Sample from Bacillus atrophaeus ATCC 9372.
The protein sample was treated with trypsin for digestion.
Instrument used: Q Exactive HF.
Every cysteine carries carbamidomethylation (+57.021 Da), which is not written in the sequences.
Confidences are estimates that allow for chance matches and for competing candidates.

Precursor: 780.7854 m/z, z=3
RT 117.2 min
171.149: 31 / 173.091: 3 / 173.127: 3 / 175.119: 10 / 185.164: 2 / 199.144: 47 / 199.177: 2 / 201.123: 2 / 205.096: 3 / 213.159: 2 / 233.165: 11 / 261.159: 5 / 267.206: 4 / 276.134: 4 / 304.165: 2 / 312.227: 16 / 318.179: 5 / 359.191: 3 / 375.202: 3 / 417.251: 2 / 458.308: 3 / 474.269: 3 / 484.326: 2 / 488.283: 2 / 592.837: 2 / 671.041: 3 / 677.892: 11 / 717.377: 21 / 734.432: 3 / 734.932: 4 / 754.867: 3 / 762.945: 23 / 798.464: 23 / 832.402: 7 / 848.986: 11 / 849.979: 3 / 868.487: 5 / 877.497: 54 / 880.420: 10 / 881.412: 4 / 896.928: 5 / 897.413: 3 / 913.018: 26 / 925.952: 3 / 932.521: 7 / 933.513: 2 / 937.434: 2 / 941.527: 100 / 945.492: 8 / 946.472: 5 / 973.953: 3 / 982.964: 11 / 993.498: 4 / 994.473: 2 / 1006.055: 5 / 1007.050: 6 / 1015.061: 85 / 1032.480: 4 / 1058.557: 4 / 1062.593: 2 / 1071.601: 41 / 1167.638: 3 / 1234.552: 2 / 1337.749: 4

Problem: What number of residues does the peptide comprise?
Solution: It has 23 residues.

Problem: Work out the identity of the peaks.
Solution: y1 +R 175.119 | y4 +ALV 458.308 | y10++ 592.837 | y12++ +GI 677.892 | y13++ +I 734.432 | y14++ +G 762.945 | y15++ +A 798.464 | y16++ +T 848.986 | y18++ +AG 913.018 | y19++ +G 941.527 | y20++ +F 1015.061 | y21++ +I 1071.601 | b2 +VV 199.144 | b3 +I 312.227 | b18++ 877.497 | y10-NH3 1167.638 | y12-NH3 1337.749 | y19-H2O++ 932.521 | y20-H2O++ 1006.055 | y21-H2O++ 1062.593 | b18-H2O++ 868.487 | b19-NH3++ 933.513 | a2 171.149 | TA internal 173.091 | VI-CO internal 185.164 | FG internal 205.096 | VI internal 213.159 | IF-CO internal 233.165 | IF internal 261.159 | FGA internal 276.134 | IFG internal 318.179 | VIFG internal 417.251 | y13++ iso1 734.932

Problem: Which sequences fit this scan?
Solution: VVIFGAGTAGIGIAEQLREALVR (firm, 99%)

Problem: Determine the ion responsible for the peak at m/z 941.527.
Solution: Assignment for m/z 941.527: y19++, i.e. the last 19 residues (GAGTAGIGIAEQLREALVR), charge 2+.

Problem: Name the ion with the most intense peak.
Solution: m/z 941.527 is assigned as y19++, that is, the last 19 residues (GAGTAGIGIAEQLREALVR), charge 2+.

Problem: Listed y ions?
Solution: y1, y4, y10, y12, y13, y14, y15, y16, y18, y19, y20 and y21.